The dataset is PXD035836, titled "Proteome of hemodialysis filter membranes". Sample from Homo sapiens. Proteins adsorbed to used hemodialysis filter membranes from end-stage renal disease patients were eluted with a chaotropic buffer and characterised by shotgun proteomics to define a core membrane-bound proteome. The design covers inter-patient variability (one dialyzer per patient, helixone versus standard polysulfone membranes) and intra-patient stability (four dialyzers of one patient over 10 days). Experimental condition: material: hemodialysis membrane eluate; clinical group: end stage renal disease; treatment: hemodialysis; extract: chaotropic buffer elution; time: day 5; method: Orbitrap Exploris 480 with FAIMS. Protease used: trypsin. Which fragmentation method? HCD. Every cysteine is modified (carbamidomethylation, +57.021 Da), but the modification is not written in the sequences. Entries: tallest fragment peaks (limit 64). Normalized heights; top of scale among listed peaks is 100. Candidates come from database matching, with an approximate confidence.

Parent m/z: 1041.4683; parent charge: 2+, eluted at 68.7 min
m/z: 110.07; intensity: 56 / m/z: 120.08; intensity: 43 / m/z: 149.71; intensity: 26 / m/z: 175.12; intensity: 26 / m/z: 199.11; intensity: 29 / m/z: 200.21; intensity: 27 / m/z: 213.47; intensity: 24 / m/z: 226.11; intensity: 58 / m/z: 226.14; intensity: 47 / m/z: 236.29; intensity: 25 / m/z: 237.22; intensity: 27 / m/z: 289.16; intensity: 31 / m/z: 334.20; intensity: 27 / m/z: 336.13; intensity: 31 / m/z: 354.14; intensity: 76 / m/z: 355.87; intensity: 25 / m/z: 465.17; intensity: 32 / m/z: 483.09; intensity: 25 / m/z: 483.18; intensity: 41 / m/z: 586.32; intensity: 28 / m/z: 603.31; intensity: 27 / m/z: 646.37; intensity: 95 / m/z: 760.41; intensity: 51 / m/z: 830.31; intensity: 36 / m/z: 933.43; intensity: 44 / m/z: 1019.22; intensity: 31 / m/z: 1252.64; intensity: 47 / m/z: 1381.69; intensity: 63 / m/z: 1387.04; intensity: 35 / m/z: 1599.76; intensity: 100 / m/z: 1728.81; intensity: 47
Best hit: ESHESMESYELNPFINR (firm, 99%)
PTMs: none | Elemental formula: C89H132N24O32S | Precursor mass error: +2.9 ppm | Intensity explained: 64% | Cleavages seen: 9 of 16 | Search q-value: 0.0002 | From protein: Matrix Gla protein (MGP, P08493)
Annotated peaks:
| m/z | ion |
|---|---|
| 1599.76 | y_13 |
| 646.37 | y_5 |
| 354.14 | b_3 |
| 1381.69 | y_11 |
| 110.07 | imm(H) |
| 760.41 | y_6 |
| 1252.64 | y_10 |
| 1728.81 | y_14 |
| 933.43 | y_15++ |
| 120.08 | imm(F) |
| 483.18 | b_4 |
| 830.31 | b_7 |
| 465.17 | b_4-H2O |
| 289.16 | y_2 |
| 336.13 | b_3-H2O |
| 175.12 | y_1 |